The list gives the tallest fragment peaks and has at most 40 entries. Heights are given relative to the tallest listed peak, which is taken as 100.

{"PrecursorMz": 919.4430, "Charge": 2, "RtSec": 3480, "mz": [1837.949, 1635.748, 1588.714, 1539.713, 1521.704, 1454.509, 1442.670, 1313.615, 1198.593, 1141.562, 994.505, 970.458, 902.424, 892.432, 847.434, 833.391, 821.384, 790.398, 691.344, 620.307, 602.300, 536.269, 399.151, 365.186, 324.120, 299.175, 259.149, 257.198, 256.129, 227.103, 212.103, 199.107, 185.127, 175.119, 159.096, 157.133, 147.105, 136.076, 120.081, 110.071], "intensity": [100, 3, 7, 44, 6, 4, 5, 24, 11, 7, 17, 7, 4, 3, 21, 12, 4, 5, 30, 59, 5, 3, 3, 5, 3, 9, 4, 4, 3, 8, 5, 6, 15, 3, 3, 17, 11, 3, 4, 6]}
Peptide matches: {"AINPEN[Deamidated]GFFGVAPGTSMK": 0.99}
Calculated mass: 1836.8716 Da | Bond coverage: 12 of 17 | Observed mass: 1836.871 Da
Assigned peaks: Imm-F at 120.081; a2 at 157.133; b2 at 185.127; int PE-CO at 199.107; int NP at 212.103; int PE at 227.103; int PGT at 256.129; b3 at 299.175; y3 at 365.186; int PEN[Deamidated]G at 399.151; y6-H2O at 602.300; y6 at 620.307; y7 at 691.344; y8 at 790.398; y9 at 847.434; y10 at 994.505; y11 at 1141.562; y12 at 1198.593; y13 at 1313.615; y14 at 1442.670; y15-H2O at 1521.704; y15 at 1539.713; y16-H2O at 1635.748

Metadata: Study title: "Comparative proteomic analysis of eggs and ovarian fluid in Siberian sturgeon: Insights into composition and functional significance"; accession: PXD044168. Sample: Acipenser baerii. enzyme=trypsin. Spectrometer: Orbitrap Exploris 480.